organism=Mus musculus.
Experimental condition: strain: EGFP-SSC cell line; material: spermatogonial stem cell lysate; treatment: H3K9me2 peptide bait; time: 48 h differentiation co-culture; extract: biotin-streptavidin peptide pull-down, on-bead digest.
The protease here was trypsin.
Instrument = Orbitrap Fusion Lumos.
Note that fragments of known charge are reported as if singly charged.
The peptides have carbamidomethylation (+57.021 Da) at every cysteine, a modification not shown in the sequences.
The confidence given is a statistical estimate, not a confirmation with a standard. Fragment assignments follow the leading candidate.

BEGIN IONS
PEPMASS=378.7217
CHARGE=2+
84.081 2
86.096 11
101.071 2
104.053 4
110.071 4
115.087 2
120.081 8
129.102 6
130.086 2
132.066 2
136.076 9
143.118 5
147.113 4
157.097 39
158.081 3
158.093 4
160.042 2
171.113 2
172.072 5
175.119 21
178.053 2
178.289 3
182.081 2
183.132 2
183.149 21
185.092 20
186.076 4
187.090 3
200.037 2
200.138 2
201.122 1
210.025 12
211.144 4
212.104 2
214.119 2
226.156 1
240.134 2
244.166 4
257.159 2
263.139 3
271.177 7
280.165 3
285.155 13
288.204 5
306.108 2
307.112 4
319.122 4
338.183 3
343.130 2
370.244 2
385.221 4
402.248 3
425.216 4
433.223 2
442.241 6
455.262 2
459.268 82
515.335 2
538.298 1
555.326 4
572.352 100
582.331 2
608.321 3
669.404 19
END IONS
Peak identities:
- 175.12: y1 +R
- 288.20: y2 +I
- 402.25: y3 +N
- 459.27: y4 +G
- 572.35: y5 +L
- 669.40: y6 +P
- 185.09: b2 +SP
- 158.09: y1-NH3
- 271.18: y2-NH3
- 385.22: y3-NH3
- 442.24: y4-NH3
- 555.33: y5-NH3
- 280.17: b3-H2O
- 157.10: a2
- 143.12: internal LG-CO
- 171.11: internal LG
- 172.07: internal GN
- 183.15: internal PL-CO
- 211.14: internal PL
- 285.16: internal LGN
- 86.10: immonium L/I
Interpretation: SPLGNIR
Match confidence: secure, 99%
Theoretical neutral mass: 755.4290 Da
Explained intensity: 74%
Cleavages seen: 6 of 6
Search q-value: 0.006
From protein: Inner centromere protein (Incenp, Q9WU62)
Protein's organism: Mus musculus
Neutral mass: 755.429 Da